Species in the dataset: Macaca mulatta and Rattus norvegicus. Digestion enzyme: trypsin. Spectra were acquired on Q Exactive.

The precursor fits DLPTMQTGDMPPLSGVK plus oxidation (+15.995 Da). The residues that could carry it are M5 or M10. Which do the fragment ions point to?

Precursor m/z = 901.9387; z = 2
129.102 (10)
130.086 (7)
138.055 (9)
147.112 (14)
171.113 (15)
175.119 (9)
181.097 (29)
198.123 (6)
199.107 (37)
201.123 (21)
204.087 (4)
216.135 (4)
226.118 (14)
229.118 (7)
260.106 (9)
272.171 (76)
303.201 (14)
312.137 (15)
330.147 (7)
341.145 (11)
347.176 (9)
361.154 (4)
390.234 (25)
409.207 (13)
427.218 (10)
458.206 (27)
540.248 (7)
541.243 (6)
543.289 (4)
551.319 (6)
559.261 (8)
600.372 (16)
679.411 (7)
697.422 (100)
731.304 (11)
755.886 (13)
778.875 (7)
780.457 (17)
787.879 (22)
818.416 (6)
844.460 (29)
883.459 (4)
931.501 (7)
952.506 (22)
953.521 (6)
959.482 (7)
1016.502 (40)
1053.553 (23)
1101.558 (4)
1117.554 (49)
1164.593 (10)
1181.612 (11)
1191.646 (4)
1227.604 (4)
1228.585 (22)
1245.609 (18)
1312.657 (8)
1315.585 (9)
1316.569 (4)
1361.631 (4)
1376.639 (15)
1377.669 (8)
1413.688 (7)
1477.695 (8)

Placement on M10 fits y8 at 844.460, y10 at 1016.502 and y11 at 1117.554; placement on M5 does not. The modification resides on M10; written in full, DLPTMQTGDM[Oxidation]PPLSGVK.

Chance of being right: 99%
Interpreted peaks:
ion	m/z
y1	147.112
y3	303.201
y4	390.234
y6	600.372
y7	697.422
y8	844.460
y9	959.482
y10	1016.502
y11	1117.554
y12	1245.609
y13	1376.639
y14	1477.695
y15++	787.879
b2	229.118
b4	427.218
y1-H2O	129.102
y1-NH3	130.086
y7-H2O	679.411
y8-CH4SO	780.457
y10-CH4SO	952.506
y11-CH4SO	1053.553
y12-CH4SO	1181.612
y12-H2O	1227.604
y12-NH3	1228.585
y13-CH4SO	1312.657
y15-H2O++	778.875
b4-H2O	409.207
b5-H2O	540.248
a2	201.123
int(PT-CO)	171.113
int(PT-H2O)	181.097
int(PT)	199.107
int(MQ)	260.106
int(PTM-H2O)	312.137
int(PTM)	330.147
int(TMQ)	361.154
int(PTMQ)	458.206
int(PPLSGV)	551.319